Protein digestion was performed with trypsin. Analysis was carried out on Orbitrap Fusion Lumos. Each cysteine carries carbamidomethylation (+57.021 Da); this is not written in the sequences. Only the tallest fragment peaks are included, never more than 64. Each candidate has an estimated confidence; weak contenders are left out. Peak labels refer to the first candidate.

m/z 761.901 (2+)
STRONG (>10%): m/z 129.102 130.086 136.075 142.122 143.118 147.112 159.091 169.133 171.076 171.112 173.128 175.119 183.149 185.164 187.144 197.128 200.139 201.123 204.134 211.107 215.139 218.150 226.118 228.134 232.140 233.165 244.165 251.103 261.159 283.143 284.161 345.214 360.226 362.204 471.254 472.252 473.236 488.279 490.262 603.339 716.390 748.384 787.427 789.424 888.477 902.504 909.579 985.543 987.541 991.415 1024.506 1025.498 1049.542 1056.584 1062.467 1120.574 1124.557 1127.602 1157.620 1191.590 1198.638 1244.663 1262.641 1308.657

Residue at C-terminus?
Lysine [K].

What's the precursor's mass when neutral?
The m/z less the proton mass (1.00728), all multiplied by 2, is 1521.787 Da.

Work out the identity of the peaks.
129.10 = y1-H2O | 130.09 = y1-NH3 | 147.11 = y1 | 159.09 = imm. W | 187.14 = a2 | 197.13 = b2-H2O | 215.14 = b2 | 261.16 = y2 | 284.16 = b3-H2O | 362.20 = y3 | 472.25 = y4-H2O | 473.24 = y4-NH3 | 490.26 = y4 | 603.34 = y5 | 789.42 = y6 | 902.50 = y7 | 985.54 = y8-CH4SO | 1049.54 = y8 | 1056.58 = y9-CH4SO | 1120.57 = y9 | 1198.64 = b11-CH4SO | 1244.66 = y11-CH4SO | 1262.64 = b11 | 1308.66 = y11

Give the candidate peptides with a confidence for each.
LTSTAM(+15.99)LWLQTNK
Confidence in the match: 99%

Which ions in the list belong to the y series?
y1, y2, y3, y4, y5, y6, y7, y8, y9 and y11.

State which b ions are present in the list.
b2 and b11.

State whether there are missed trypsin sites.
No site was missed.